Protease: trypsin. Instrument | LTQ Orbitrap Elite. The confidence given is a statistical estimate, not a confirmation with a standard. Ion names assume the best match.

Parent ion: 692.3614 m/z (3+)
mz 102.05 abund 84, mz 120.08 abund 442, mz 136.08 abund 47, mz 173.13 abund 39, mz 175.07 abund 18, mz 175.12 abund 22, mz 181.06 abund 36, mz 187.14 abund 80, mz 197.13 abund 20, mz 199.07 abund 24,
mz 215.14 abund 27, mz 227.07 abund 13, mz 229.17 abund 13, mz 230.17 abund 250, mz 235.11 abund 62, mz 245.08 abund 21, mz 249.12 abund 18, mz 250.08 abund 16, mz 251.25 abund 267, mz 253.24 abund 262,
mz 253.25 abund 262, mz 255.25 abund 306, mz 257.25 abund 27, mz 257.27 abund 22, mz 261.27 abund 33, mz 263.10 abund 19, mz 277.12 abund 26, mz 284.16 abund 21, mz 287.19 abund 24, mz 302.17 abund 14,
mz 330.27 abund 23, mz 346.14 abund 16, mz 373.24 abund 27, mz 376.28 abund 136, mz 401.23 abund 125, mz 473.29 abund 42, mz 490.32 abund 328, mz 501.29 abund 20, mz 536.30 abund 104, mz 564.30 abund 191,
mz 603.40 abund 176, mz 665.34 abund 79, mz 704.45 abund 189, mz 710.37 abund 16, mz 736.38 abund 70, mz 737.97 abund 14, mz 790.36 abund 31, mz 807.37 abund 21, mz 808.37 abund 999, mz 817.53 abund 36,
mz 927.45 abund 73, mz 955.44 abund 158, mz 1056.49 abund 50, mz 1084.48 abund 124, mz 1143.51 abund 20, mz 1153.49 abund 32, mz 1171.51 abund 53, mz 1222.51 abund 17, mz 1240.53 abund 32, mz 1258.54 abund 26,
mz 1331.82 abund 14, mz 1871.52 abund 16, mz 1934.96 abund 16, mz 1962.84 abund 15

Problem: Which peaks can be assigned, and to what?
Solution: 376.28 -> y1 +K[+229.1629] | 490.32 -> y2 +N | 603.40 -> y3 +L | 704.45 -> y4 +T | 817.53 -> y5 +L | 287.19 -> b1 +[+229.1629]-G | 401.23 -> b2 +N | 564.30 -> b3 +Y | 808.37 -> b5 +ED | 955.44 -> b6 +F | 1084.48 -> b7 +E | 1171.51 -> b8 +S | 1258.54 -> b9 +S | 473.29 -> y2-NH3 | 790.36 -> b5-H2O | 1153.49 -> b8-H2O | 1240.53 -> b9-H2O | 373.24 -> a2 | 536.30 -> a3 | 927.45 -> a6 | 1056.49 -> a7 | 1143.51 -> a8 | 175.07 -> internal SS | 187.14 -> internal LT-CO | 197.13 -> internal LT-H2O | 215.14 -> internal LT | 227.07 -> internal ED-H2O | 235.11 -> internal DF-CO | 245.08 -> internal ED | 249.12 -> internal FE-CO | 263.10 -> internal DF | 277.12 -> internal FE | 284.16 -> internal SLT-H2O | 302.17 -> internal SLT | 102.05 -> E immonium | 120.08 -> F immonium | 136.08 -> Y immonium | 230.17 -> tag ion

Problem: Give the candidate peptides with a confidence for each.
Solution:
- [+229.1629]-GNYEDFESSLTLNK[+229.1629]	99%

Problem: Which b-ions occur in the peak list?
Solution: b1, b2, b3, b5, b6, b7, b8 and b9.

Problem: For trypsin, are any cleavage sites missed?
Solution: No.

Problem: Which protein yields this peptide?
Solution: Uncharacterized protein (MGAL_10B007857, A0A8B6DKJ4), residues 406 to 419.